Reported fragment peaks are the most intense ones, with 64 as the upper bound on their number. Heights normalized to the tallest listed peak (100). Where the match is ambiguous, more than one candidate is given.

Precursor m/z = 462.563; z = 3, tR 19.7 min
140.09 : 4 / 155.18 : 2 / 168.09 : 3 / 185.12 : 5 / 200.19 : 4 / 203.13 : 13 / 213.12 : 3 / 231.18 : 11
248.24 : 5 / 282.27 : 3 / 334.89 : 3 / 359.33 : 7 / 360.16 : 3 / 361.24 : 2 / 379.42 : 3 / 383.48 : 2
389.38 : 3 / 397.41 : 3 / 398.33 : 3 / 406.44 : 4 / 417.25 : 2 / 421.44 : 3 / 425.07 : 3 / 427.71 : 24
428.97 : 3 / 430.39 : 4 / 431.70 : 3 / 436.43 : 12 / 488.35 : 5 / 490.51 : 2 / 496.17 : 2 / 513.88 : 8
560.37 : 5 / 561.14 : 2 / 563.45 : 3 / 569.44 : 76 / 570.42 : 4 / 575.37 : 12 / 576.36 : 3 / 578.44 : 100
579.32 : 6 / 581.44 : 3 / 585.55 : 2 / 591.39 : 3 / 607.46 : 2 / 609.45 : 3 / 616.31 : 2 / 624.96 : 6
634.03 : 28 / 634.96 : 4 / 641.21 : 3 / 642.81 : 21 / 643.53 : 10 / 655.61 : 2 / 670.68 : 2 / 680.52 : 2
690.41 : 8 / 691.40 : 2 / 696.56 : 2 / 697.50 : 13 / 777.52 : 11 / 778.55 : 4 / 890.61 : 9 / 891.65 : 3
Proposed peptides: {"TEEK[+8.0142]ISDSEGFK[+8.0142]": 0.99}
Modified residues: a heavy SILAC label on K4 and a heavy SILAC label on K12
Formula: C46[13C]12H92N10[15N]4O24
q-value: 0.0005
Source protein: Splicing factor, proline- and glutamine-rich (Sfpq, Q8VIJ6)
Protein positions: 260-271
Neutral mass: 1384.667 Da
Order not shown by the fragments: G10-F11
Interpreted peaks: 155.18 = y1+, 203.13 = a2+, 213.12 = b2-H2O+, 231.18 = b2+, 359.33 = y3+, 389.38 = y7++, 488.35 = y4+, 513.88 = y9++, 569.44 = y10-H2O++, 575.37 = y5+, 576.36 = y5+ isotope, 578.44 = y10++, 591.39 = b5-H2O+, 609.45 = b5+, 634.03 = y11-H2O++, 642.81 = y11++, 690.41 = y6+, 691.40 = y6+ isotope, 696.56 = b6+, 777.52 = y7+, 778.55 = y7+ isotope, 890.61 = y8+, 891.65 = y8+ isotope

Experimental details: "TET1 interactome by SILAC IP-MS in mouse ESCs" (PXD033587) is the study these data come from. Species: Mus musculus. Sample conditions: material: embryonic stem cells; silac mix: empty vector IP (light) vs Tet1 FLAG IP (heavy). The sample was digested using trypsin. Setup: LTQ Orbitrap Velos, CID. Low-resolution MS/MS; allow 0.5 m/z on fragment masses.